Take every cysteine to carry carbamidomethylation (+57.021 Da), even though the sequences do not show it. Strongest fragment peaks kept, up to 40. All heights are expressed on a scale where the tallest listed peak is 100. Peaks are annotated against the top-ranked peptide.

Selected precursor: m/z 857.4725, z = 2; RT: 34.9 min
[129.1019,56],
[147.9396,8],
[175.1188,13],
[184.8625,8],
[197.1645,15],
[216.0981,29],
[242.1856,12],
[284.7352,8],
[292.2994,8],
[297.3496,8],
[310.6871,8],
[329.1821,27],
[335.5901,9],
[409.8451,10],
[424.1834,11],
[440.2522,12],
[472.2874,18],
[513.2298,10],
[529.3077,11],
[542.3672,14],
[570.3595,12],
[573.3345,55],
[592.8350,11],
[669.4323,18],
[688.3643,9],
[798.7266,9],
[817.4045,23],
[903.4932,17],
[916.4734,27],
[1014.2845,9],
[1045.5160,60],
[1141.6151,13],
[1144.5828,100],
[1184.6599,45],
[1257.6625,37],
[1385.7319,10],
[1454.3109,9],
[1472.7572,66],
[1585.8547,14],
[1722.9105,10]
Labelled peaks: 175.12 y1 +R | 472.29 y4 +PSI | 573.33 y5 +T | 688.36 y6 +D | 817.40 y7 +E | 916.47 y8 +V | 1045.52 y9 +E | 1144.58 y10 +V | 1257.66 y11 +I | 1385.73 y12 +Q | 1472.76 y13 +S | 1585.85 y14 +I | 242.19 b2 +KI | 570.36 b5 +SQI | 669.43 b6 +V | 1141.62 b10 | 440.25 b4-NH3 | 542.37 a5 | 216.10 int. SQ | 329.18 int. ISQ
Proposed peptide: KISQIVEVEDTPSIR
How sure: 99%
Close rivals: none in contention
Elemental formula: C74H128N20O26 | Monoisotopic mass: 1712.9309 Da | Mass error: -0.2 ppm | Matched intensity: 67% | Backbone bonds with an ion: 12 of 14 | Protein match: Large ribosomal subunit protein uL30 (rpmD, A0A0H5B878) | Location: 30-44 | Taxon: Prevotella intermedia | Neutral mass: 1712.930 Da | Order not fixed by the main ion series: P12-I14

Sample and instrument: The biological material was derived from Prevotella intermedia ATCC 25611 = DSM 20706. The digest was prepared with trypsin. Mass spectrometer used: Orbitrap Fusion Lumos.